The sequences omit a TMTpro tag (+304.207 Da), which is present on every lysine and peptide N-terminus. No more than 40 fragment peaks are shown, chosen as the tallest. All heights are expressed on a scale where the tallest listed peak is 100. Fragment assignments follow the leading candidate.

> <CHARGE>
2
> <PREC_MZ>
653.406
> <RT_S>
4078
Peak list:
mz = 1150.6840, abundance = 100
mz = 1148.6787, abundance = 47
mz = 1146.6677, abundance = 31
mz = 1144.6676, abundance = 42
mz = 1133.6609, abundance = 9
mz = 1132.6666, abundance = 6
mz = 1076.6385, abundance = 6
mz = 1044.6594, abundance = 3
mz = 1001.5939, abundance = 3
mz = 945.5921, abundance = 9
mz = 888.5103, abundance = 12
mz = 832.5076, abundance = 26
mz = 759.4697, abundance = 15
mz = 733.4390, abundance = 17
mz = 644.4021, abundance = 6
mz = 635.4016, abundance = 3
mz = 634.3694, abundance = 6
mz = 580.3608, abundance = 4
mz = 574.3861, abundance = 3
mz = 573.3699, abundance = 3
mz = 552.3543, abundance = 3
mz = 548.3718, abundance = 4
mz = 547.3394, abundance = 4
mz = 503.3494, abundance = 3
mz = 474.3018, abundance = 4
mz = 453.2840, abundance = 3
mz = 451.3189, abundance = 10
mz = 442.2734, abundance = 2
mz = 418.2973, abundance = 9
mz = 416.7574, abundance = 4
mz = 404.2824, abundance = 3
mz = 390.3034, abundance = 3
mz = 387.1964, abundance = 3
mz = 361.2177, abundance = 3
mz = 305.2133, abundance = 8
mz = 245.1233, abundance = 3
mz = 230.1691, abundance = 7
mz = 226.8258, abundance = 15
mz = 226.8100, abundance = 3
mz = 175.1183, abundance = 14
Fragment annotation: 175.1183 = y1; 245.1233 = y2-NH3; 305.2133 = cleaved tag; 361.2177 = y3; 390.3034 = a1; 418.2973 = b1; 474.3018 = y4; 547.3394 = b2; 573.3699 = y5; 634.3694 = b3; 644.4021 = parent-H2O++; 733.4390 = b4; 759.4697 = y7; 832.5076 = b5; 888.5103 = y8; 945.5921 = b6; 1044.6594 = b7
Best hit: LESVVIVSR, probability 99%
Modified residues: only the fixed ones | Explained intensity: 32% | Cleavages seen: 8 of 8 | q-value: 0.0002 | Precursor neutral mass: 1304.797 Da | Order not fixed by the main ion series: none

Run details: Protease: trypsin. Instrument for these spectra: Orbitrap Fusion Lumos.